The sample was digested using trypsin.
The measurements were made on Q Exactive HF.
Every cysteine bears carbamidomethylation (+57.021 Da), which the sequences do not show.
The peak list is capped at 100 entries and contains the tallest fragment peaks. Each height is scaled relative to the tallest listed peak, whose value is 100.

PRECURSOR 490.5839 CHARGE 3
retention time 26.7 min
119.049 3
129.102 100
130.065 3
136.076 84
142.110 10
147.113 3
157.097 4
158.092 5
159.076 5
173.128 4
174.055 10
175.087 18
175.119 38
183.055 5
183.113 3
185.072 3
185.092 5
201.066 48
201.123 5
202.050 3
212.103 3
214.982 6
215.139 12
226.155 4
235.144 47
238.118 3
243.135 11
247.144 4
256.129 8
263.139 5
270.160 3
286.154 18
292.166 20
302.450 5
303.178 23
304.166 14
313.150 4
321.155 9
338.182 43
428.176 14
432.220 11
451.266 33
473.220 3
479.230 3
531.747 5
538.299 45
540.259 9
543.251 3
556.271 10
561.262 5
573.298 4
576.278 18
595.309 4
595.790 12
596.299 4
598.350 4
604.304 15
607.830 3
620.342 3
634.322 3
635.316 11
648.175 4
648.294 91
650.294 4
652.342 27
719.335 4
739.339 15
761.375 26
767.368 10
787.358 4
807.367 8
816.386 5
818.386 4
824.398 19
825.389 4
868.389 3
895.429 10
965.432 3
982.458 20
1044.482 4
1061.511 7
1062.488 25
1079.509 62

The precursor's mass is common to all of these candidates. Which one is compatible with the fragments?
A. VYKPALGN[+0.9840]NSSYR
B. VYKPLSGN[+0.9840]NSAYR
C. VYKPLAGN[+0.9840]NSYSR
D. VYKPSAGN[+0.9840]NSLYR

D, sequence VYKPSAGN[+0.9840]NSLYR. Series b and y, matched ions: 7 for A, 8 for B, 6 for C and 12 for D.

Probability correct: 0.98
Peak identities: 175.119 y1; 338.182 y2; 451.266 y3; 538.299 y4; 652.342 y5; 767.368 y6; 895.429 y8; 982.458 y9; 1079.509 y10; 540.259 y10 2+; 604.304 y11 2+; 263.139 b2; 158.092 y1-NH3; 321.155 y2-NH3; 635.316 y5-NH3; 807.367 y7-NH3; 965.432 y9-NH3; 1062.488 y10-NH3; 531.747 y10-NH3 2+; 595.790 y11-NH3 2+; 235.144 a2; 157.097 internal PS-CO; 159.076 internal SA; 173.128 internal SL-CO; 183.113 internal SL-H2O; 185.092 internal PS; 201.123 internal SL; 226.155 internal KP; 238.118 internal PSA-H2O; 256.129 internal PSA; 292.166 internal YK; 313.150 internal PSAG; 428.176 internal PSAGN[+0.9840]; 136.076 immonium Y